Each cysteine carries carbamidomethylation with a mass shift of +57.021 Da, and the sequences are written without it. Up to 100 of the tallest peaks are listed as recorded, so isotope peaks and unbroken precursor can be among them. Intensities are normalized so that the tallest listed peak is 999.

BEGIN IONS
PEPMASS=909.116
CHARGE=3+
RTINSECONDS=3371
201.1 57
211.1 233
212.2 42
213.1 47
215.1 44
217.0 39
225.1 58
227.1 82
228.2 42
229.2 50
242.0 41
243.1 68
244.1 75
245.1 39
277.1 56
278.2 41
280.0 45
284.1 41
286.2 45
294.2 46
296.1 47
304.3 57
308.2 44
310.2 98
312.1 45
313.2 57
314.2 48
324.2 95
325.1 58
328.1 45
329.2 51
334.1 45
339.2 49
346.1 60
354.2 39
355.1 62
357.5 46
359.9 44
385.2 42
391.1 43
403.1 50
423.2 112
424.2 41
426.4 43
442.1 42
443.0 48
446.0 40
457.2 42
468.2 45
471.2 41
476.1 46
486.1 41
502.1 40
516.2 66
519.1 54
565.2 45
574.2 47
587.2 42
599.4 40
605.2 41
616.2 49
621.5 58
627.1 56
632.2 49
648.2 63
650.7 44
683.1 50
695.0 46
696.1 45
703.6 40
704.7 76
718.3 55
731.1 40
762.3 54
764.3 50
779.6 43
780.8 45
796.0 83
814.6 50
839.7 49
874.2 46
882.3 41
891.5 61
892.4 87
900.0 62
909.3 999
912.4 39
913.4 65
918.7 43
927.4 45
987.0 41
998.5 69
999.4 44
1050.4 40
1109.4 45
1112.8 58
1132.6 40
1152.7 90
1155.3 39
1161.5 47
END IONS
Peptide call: IPLVFGSDAHQAGDVGYAYEAFLER (prob. 99%)
Mods: none; Species: Bacillus subtilis; Measured neutral mass: 2724.326 Da; Stretches of unproven order: I1-P2, F5-A9, H10-Q11, A12-D14, V15-G16, E20-F22, L23-R25
Fragment assignments: 764.3 -> y6, 927.4 -> y7, 998.5 -> y8, 1161.5 -> y9, 780.8 -> y14^2+, 913.4 -> y16^2+, 211.1 -> b2, 324.2 -> b3, 423.2 -> b4, 704.7 -> b14^2+, 900.0 -> b18^2+, 1155.3 -> b22^2+, 599.4 -> a6, 424.2 -> b4 isotope, 999.4 -> y8 isotope

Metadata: The sample comes from Bacillus subtilis subsp. subtilis NCIB 3610 = ATCC 6051 = DSM 10. The sample: strain: NCIB 3610; material: pellicle biofilm cells; time: 28 h. The peptides come from proteins digested with trypsin. The data were collected using HCD fragmentation. Fragment masses are of low resolution, good to about 0.5 m/z.